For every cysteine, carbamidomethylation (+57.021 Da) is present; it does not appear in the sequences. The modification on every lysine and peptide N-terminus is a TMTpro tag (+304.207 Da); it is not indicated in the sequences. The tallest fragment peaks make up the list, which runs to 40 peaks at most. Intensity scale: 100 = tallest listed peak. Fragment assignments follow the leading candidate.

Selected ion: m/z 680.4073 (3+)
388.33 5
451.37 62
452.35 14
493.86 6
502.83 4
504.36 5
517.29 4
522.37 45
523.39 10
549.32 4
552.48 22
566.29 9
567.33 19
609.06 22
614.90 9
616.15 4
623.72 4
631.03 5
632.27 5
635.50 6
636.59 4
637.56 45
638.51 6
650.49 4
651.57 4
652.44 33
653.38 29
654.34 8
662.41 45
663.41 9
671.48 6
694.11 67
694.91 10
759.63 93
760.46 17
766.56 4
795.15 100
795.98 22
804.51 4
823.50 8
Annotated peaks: 451.37 = y(1) +K; 522.37 = y(2) +A; 766.56 = y(4) +IM; 823.50 = y(5) +G; 804.51 = b(5); 502.83 = b(7)^2+ +SL; 552.48 = b(8)^2+ +V; 609.06 = b(9)^2+ +L; 637.56 = b(10)^2+ +G; 694.11 = b(11)^2+ +I; 759.63 = b(12)^2+ +M; 795.15 = b(13)^2+ +A; 504.36 = y(2)-H2O; 452.35 = y(1) iso1; 523.39 = y(2) iso1
Suggested sequence: VGEDVSLVLGIMAK - 0.90
Modifications: only the fixed ones
Calculated monoisotopic mass: 2038.1993 Da
Matched intensity: 65%
Bond coverage: 8 of 13
From protein: NLR family member X1 (NLRX1, Q86UT6)
Residues: 529-542
Measured neutral mass: 2038.200 Da
Residues whose order the peaks leave open: V1-V5, S6-L7

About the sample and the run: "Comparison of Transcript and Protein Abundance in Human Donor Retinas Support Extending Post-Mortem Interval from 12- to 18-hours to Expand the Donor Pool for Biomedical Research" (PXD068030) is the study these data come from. The sample was taken from Homo sapiens. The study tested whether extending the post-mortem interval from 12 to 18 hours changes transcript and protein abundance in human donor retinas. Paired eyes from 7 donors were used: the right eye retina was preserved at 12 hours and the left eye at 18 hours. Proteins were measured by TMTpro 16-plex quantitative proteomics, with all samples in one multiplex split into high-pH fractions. The digesting enzyme was trypsin. These are CID spectra acquired on Orbitrap Eclipse. MS2 resolution: low (0.5 m/z tolerance).